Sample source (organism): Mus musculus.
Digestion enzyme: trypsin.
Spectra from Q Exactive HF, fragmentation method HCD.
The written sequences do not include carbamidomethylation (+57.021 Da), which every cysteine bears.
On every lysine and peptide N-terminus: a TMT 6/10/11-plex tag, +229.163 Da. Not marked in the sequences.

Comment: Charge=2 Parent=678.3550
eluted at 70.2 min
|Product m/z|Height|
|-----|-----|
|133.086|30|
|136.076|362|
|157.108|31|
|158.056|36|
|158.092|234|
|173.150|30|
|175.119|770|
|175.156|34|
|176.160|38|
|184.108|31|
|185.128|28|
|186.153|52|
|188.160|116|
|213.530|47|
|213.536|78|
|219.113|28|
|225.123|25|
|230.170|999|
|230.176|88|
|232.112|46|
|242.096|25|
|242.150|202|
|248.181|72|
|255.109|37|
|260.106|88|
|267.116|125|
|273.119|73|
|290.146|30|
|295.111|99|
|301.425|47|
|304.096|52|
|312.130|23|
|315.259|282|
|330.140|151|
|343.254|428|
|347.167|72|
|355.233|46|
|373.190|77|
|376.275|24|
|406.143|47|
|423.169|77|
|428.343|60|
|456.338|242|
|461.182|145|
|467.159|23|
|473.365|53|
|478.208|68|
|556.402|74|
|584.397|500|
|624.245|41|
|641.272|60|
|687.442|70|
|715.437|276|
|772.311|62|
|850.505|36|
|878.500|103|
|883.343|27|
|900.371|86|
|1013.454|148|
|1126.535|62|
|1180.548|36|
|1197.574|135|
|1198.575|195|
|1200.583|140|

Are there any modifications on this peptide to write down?
No, none.

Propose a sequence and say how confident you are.
* LIQMYMGDR, 99%

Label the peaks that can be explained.
175.119 (y1+ +R) | 290.146 (y2+ +D) | 347.167 (y3+ +G) | 478.208 (y4+ +M) | 641.272 (y5+ +Y) | 772.311 (y6+ +M) | 900.371 (y7+ +Q) | 1013.454 (y8+ +I) | 343.254 (b1+ +L) | 456.338 (b2+ +I) | 584.397 (b3+ +Q) | 715.437 (b4+ +M) | 878.500 (b5+ +Y) | 157.108 (y1-H2O+) | 158.092 (y1-NH3+) | 273.119 (y2-NH3+) | 330.140 (y3-NH3+) | 461.182 (y4-NH3+) | 624.245 (y5-NH3+) | 312.130 (y5-H2O++) | 883.343 (y7-NH3+) | 315.259 (a1+) | 428.343 (a2+) | 556.402 (a3+) | 687.442 (a4+) | 850.505 (a5+) | 232.112 (int QM-CO) | 242.150 (int IQ) | 260.106 (int QM) | 267.116 (int MY-CO) | 295.111 (int MY) | 304.096 (int MGD) | 373.190 (int IQM) | 423.169 (int QMY) | 467.159 (int YMGD) | 136.076 (imm. Y) | 230.170 (whole tag)

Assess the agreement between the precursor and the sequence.
The expected m/z is 678.3543, making the error +1.1 ppm.

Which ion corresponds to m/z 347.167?
m/z: 347.167 | Ion: y3+ | Description: the last 3 residues (GDR), charge 1+

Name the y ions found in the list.
y1, y2, y3, y4, y5, y6, y7 and y8.